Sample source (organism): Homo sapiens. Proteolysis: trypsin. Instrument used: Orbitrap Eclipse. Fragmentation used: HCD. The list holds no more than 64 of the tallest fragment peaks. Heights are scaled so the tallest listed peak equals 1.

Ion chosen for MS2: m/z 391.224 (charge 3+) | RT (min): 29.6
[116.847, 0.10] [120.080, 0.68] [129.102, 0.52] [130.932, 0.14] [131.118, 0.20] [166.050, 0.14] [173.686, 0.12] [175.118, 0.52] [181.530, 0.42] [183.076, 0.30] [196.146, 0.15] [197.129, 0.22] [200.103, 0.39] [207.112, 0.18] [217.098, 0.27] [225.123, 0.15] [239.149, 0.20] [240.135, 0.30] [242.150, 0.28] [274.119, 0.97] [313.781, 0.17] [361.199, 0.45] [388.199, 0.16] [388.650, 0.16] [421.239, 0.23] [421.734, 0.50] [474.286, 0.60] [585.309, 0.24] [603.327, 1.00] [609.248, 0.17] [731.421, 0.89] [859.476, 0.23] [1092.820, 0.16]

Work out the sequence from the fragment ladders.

The precursor is at m/z 391.224, its charge is 3+, and its neutral mass is 1170.650 Da.

Beginning at water plus a proton (19.018), read the y ions from the C-terminus:
y1 175.118: +156.100 = R
y2 361.199: +186.081 = W
y3 474.286: +113.087 = L/I
y4 603.327: +129.041 = E
y5 731.421: +128.094 = K
y6 859.476: +128.055 = Q
Delta mass, final y ion to intact peptide (MH+): 312.18 = a stretch that the mass alone does not identify

Partial sequence: <gap 312.18>QKELWR. Mass does not tell L from I, so L stands for either.

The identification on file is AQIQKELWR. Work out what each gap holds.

Gap 312.18 -> AQI (312.180)
Its calculated mass is 1170.651 Da, and the precursor gives 1170.650.

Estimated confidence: 99%
Ion assignments:
175.118 y1
183.076 b2-NH3
200.103 b2
242.150 int(QI)
361.199 y2
421.239 y6-H2O^2
421.734 y6-NH3^2
474.286 y3
585.309 y4-H2O
603.327 y4
731.421 y5
859.476 y6